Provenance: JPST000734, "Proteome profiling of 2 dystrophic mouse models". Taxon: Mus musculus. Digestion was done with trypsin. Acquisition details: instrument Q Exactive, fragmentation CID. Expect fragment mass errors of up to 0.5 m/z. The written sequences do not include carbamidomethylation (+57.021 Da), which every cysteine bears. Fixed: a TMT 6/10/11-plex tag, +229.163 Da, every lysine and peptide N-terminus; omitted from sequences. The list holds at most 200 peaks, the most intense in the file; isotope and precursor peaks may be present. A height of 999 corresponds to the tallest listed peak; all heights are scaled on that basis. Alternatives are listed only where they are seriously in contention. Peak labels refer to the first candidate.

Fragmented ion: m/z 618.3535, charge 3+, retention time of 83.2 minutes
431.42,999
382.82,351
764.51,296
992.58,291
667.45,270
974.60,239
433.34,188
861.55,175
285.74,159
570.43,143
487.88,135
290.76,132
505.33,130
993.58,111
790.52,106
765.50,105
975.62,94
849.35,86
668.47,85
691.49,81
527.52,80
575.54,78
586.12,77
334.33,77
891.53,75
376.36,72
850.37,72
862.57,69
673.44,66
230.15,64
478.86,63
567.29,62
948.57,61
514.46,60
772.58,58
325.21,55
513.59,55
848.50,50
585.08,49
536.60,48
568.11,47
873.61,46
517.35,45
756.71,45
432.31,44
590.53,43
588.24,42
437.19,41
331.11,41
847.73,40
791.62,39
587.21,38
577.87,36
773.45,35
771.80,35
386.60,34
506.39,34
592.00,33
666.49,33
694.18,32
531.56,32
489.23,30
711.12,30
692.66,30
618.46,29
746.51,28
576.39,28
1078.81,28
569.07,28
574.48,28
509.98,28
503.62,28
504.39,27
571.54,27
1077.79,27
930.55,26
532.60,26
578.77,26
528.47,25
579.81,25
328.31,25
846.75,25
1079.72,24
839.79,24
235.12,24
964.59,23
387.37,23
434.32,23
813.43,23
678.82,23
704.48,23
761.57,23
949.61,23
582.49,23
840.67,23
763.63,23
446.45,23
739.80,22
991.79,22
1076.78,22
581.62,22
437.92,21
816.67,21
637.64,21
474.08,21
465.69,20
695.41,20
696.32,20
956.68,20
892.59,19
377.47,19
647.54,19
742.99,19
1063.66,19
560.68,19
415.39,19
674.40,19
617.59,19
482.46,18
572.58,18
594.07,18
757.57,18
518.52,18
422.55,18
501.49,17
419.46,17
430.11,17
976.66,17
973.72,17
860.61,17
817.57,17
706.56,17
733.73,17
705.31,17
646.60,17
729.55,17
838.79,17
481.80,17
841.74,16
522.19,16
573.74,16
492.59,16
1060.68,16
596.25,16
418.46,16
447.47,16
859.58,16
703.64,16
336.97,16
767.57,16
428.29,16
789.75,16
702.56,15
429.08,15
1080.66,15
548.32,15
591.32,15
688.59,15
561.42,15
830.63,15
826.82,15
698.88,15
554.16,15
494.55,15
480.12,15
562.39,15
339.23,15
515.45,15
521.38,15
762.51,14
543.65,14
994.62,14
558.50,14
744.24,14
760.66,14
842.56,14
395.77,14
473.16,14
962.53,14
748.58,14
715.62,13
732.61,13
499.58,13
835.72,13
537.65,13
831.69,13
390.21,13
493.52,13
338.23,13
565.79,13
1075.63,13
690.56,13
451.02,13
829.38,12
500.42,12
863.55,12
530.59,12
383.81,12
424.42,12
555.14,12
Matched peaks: 376.36 is y1+, 433.34 is y2+, 570.43 is y3+, 285.74 is y3++, 667.45 is y4+, 764.51 is y5+, 382.82 is y5++, 861.55 is y6+, 431.42 is y6++, 517.35 is b3+, 691.49 is b5+, 790.52 is b6+, 891.53 is b7+, 992.58 is b8+, 673.44 is b5-H2O+, 974.60 is b8-H2O+, 487.88 is b8-H2O++, 377.47 is y1+ iso1, 434.32 is y2+ iso1, 518.52 is b3+ iso1, 571.54 is y3+ iso1, 668.47 is y4+ iso1, 674.40 is b5-H2O+ iso1, 692.66 is b5+ iso1, 765.50 is y5+ iso1, 791.62 is b6+ iso1, 862.57 is y6+ iso1, 892.59 is b7+ iso1, 975.62 is b8-H2O+ iso1, 993.58 is b8+ iso1
Potential peptides:
1. TSVSSVTTPPPHGK - 0.99
Modifications: only the fixed ones; Calculated monoisotopic mass: 1852.0460 Da; Error: -4.0 ppm; Explained intensity: 49%; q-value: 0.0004; Residues the ladder does not order: T1-V3